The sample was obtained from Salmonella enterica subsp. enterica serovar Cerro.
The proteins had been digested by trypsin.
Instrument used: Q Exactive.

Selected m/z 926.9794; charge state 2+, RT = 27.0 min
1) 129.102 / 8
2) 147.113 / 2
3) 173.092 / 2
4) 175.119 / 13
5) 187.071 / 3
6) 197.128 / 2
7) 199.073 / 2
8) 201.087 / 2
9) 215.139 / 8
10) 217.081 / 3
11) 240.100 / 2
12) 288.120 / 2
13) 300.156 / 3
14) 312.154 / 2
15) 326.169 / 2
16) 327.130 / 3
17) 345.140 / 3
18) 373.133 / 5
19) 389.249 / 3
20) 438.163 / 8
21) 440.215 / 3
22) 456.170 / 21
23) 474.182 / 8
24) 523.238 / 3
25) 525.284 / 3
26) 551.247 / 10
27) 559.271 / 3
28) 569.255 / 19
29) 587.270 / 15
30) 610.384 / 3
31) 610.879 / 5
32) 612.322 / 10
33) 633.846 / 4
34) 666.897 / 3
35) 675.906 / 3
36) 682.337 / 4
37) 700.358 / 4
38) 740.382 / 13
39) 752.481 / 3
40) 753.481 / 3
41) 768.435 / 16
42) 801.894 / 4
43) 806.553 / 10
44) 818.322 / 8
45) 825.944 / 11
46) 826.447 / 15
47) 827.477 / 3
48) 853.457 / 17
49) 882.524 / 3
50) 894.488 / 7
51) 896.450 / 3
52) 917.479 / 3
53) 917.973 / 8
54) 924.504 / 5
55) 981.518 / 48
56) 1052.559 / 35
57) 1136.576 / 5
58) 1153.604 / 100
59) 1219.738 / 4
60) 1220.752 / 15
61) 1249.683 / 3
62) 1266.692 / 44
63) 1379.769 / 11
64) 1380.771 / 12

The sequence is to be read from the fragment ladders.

For precursor m/z 926.9794 and charge 2+: neutral mass 1851.944 Da.

y series from the C-terminal end, starting value H2O + H+ (19.018):
y1 175.119: +156.101 = R
y? 525.284: +350.165 = residues not identified by this step
y? 612.322: +87.038 = S
y? 740.382: +128.060 = Q
y? 853.457: +113.075 = L/I
y? 924.504: +71.047 = A
y? 981.518: +57.014 = G
y? 1052.559: +71.041 = A
y? 1153.604: +101.045 = T
y? 1266.692: +113.088 = L/I
y? 1379.769: +113.077 = L/I
Step from the final y ion to the whole peptide (MH+): 473.18 = residues not identified by this step

From the N-terminus, the b series, with one proton (1.007) as its origin:
b? 187.071: +186.064 = possibly W, or A + D, or E + G (order not shown)
b? 373.133: +186.062 = possibly W, or A + D, or E + G (order not shown)
b? 474.182: +101.049 = T
b? 587.270: +113.088 = L/I
b? 700.358: +113.088 = L/I

The steps fix [186.064 Da][186.062 Da]TLLTAGALQS[350.165 Da]R, where a mass stands for residues that they leave open. L is written for L/I.

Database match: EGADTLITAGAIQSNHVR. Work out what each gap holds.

186.064 = EG (calculated 186.064)
186.062 = AD (calculated 186.064)
350.165 = NHV (calculated 350.170)
The peptide's calculated mass is 1851.944 Da.

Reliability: high
Fragment ions: 1153.604 y11; 981.518 y9; 1266.692 y12; 1052.559 y10; 456.170 b5-H2O; 569.255 b6-H2O; 853.457 y7; 587.270 b6; 740.382 y6; 175.119 y1; 1380.771 y13 M+1; 1379.769 y13; 612.322 y5; 215.139 int. TL; 474.182 b5; 917.973 precursor-H2O++; 1136.576 y11-NH3; 924.504 y8; 373.133 b4; 700.358 b7; 633.846 y12++; 682.337 b7-H2O; 1249.683 y12-NH3; 559.271 a6; 345.140 a4; 217.081 int. DT; 187.071 b2; 525.284 y4; 173.092 int. TA; 197.128 int. TL-H2O; 240.100 b3-H2O; 288.120 int. ADT; 199.073 int. DT-H2O